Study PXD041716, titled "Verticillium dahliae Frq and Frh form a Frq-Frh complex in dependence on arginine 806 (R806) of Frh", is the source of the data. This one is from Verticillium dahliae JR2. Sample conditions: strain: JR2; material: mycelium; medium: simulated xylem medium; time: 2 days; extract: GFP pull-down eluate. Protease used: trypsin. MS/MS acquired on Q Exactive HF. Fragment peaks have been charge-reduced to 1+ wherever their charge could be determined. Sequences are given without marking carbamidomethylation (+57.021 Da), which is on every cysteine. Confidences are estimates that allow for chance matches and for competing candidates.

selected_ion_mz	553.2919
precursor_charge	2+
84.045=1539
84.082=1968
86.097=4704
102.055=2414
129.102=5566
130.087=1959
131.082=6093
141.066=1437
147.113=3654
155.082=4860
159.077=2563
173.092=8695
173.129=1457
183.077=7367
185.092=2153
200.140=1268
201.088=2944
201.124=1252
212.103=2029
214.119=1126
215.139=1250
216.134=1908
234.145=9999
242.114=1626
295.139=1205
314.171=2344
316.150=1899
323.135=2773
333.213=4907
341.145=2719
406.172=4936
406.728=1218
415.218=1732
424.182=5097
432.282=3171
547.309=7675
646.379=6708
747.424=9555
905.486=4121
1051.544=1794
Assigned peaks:
y_1 +K: 147.113
y_2 +S: 234.145
y_3 +V: 333.213
y_4 +V: 432.282
y_5 +D: 547.309
y_6 +V: 646.379
y_7 +T: 747.424
y_9 +GT: 905.486
b_2 +EA: 201.088
y_1-H2O: 129.102
y_1-NH3: 130.087
y_2-H2O: 216.134
b_2-H2O: 183.077
b_4-H2O: 341.145
a_1: 102.055
a_2: 173.092
int(GT-CO): 131.082
int(GT-H2O): 141.066
int(GT): 159.077
int(TV-CO): 173.129
int(TV): 201.124
int(VDV): 314.171
int(TVD): 316.150
int(TVDV): 415.218
immonium E-H2O: 84.045
immonium K-NH3: 84.082
Best hit: EAGTTVDVVSK
Confidence in the match: confident
Molecular formula: C46H80N12O19; Calculated monoisotopic mass: 1104.5663 Da; Matched intensity: 75%; Bonds covered: 8 of 10; Species: Verticillium dahliae; Precursor neutral mass: 1104.569 Da